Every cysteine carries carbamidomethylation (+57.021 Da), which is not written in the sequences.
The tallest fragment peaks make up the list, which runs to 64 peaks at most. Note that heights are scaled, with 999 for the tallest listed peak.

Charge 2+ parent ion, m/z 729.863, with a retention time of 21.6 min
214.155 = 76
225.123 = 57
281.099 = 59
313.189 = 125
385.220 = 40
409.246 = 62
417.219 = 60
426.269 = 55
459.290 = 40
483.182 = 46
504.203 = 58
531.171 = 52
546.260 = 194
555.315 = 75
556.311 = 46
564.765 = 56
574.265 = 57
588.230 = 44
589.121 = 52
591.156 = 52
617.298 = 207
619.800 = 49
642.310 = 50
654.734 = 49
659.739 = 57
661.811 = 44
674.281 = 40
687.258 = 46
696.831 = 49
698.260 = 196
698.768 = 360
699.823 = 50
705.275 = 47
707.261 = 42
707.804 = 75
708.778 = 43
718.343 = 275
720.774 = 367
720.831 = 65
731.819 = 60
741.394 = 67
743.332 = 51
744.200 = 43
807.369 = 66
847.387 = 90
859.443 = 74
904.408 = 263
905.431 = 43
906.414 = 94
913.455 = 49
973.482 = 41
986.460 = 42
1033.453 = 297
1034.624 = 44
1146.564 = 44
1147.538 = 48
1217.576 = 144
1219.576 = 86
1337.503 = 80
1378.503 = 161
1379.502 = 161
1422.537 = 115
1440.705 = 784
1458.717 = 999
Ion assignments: y5 417.219 | y6 +E 546.260 | y7 +A 617.298 | y8 +T 718.343 | y9 +E 847.387 | y10 +G 904.408 | y11 +E 1033.453 | y13 +AL 1217.576 | b3 +QLA 313.189 | b4 +L 426.269 | b5 +E 555.315 | b9 913.455 | y12-H2O 2+ 564.765 | b2-NH3 225.123 | b4-NH3 409.246 | a2 214.155 | p 1458.717
Ranking:
1. QLALEGETAEGGAGR - 99%
Modifications: none; Molecular formula: C59H99N19O24; Share of listed intensity explained: 42%; Bond coverage: 9 of 14; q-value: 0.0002; Protein match: TonB-dependent receptor (CCNA_00214, A0A0H3C421); Protein's organism: Caulobacter vibrioides; Measured neutral mass: 1457.711 Da; Residues whose order the peaks leave open: Q1-L2, G11-R15

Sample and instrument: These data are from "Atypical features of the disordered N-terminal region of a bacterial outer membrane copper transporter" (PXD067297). The sample material stems from Caulobacter vibrioides NA1000. Experimental condition: strain: NA1000; medium: PYE. Digest: trypsin. The mass spectrometer was timsTOF Pro.